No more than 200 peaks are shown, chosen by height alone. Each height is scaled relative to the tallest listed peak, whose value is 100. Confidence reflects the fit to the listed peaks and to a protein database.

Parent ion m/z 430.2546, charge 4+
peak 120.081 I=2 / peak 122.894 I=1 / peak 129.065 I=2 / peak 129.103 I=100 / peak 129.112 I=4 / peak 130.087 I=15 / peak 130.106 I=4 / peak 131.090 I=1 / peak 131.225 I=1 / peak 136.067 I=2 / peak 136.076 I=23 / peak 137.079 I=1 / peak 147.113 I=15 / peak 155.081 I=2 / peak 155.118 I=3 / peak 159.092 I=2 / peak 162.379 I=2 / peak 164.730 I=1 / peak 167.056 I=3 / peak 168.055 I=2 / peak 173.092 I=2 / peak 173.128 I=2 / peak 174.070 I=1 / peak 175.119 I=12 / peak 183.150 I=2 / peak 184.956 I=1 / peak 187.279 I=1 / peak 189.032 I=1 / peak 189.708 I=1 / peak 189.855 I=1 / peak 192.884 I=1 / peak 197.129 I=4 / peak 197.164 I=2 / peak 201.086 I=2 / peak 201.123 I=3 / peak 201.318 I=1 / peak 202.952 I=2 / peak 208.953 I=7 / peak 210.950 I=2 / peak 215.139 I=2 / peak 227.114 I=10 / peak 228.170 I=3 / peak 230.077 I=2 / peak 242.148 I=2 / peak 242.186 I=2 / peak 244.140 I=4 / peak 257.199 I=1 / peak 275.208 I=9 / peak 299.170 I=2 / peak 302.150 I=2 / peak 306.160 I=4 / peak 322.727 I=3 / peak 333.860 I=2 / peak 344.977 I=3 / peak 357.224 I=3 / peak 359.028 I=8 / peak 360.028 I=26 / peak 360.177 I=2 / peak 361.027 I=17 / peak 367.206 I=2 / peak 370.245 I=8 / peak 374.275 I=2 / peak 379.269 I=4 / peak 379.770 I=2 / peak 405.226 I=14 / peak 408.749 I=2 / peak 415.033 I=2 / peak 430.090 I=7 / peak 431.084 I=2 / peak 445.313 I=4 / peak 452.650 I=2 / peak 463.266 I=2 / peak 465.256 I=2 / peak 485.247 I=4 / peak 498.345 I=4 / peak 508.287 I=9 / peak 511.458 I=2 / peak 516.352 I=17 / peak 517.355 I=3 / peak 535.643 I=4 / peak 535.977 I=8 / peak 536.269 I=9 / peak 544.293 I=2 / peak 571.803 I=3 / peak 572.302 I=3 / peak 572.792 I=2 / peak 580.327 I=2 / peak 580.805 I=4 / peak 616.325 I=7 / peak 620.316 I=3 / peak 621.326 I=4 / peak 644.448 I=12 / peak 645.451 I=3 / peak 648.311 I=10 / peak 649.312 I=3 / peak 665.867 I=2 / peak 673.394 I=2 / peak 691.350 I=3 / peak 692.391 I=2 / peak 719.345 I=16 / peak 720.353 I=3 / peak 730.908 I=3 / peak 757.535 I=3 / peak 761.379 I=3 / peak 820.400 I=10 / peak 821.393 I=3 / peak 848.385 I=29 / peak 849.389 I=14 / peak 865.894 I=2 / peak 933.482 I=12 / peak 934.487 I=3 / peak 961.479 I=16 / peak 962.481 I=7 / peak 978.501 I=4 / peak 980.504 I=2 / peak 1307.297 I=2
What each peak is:
mz,ion
129.103,y1-H2O
136.076,imm. Y
516.352,y5
961.479,b9
130.087,y1-NH3
147.113,y1
644.448,y6
933.482,a9
275.208,y2
370.245,internal-KAAV
962.481,b9 isotope
445.313,y4
130.106,y1-H2O isotope
535.643,y15(3+)
379.269,y7(2+)
129.112,imm. R
934.487,a9 isotope
517.355,y5 isotope
322.727,y6(2+)
757.535,y7
357.224,b3
201.123,b2
645.451,y6 isotope
374.275,y3
580.327,b6-H2O
242.148,internal-AAV
173.128,a2
379.770,y7(2+) isotope
131.090,y1-NH3 isotope
257.199,y2-H2O
137.079,imm. Y isotope
Assignment: LSRPGSYAEIKAAVKK [99%]
Formula: C77H132N22O22 | Theoretical neutral mass: 1716.9887 Da | Precursor mass error: +0.4 ppm | Matched intensity: 44% | Bonds covered: 10 of 15 | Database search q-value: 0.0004 | Residues the ladder does not order: P4-E9

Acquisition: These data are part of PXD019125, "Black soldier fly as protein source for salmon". Biological source: Salmo salar. Skin mucus soluble protein (20 µg in PBS, pH 8 with ammonium bicarbonate) digested with trypsin overnight; nanoLC (Ultimate 3000) coupled to Q Exactive LC-MS/MS; MaxQuant label-free (MaxLFQ) quantification against salmon proteome. Recorded for this sample: material: skin mucus; time: 7 weeks of feeding. The peptides result from digestion with trypsin. Mass spectrometer Q Exactive, fragmentation HCD.